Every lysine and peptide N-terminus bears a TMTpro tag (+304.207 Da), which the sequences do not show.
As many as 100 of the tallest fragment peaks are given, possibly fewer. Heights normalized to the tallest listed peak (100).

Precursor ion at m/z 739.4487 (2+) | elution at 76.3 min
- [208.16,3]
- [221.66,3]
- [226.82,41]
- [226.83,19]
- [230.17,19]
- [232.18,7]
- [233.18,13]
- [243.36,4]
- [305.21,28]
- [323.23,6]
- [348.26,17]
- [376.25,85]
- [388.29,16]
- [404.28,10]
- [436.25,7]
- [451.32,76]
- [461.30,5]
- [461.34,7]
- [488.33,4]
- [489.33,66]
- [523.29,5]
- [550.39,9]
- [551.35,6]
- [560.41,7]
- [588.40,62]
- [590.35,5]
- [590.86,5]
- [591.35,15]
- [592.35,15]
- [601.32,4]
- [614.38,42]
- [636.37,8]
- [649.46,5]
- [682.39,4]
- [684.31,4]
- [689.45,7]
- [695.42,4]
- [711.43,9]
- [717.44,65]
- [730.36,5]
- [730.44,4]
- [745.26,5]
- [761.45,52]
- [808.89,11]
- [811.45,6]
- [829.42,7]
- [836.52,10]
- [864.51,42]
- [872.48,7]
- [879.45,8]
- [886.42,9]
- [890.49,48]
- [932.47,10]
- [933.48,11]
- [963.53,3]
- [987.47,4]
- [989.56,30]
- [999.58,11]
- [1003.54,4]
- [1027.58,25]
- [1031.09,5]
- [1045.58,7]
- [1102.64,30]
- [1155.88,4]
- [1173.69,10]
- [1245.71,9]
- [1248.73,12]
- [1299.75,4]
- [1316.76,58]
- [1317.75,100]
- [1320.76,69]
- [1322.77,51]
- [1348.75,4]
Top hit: ALVEFYK, very strong, 99%
Mods: only the fixed ones | Formula: C59[13C]14H114N10[15N]4O17 | Calculated mass: 1476.8837 Da | Error: -0.6 ppm | Explained intensity: 52% | Bonds covered: 6 of 6 | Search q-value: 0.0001 | Protein's organism: Bdellovibrio bacteriovorus | Observed mass: 1476.883 Da
Ions assigned: 305.21 [cleaved tag], 348.26 [a1], 376.25 [b1], 451.32 [y1], 461.34 [a2], 489.33 [b2], 560.41 [a3], 588.40 [b3], 614.38 [y2], 689.45 [a4], 717.44 [b4], 730.44 [precursor-H2O(2+)], 761.45 [y3], 836.52 [a5], 864.51 [b5], 872.48 [y4-H2O], 890.49 [y4], 989.56 [y5], 999.58 [a6], 1027.58 [b6], 1102.64 [y6]

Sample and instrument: Source species: Bdellovibrio bacteriovorus HD100. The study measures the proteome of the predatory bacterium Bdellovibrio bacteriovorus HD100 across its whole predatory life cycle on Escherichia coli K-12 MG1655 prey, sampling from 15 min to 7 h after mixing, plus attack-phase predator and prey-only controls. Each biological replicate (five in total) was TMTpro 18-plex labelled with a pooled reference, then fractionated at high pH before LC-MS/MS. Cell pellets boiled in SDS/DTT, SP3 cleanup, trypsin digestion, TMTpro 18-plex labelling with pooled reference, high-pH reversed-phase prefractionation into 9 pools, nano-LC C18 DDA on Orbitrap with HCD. Digestion enzyme: trypsin. Note that the instrument was Orbitrap Fusion Lumos.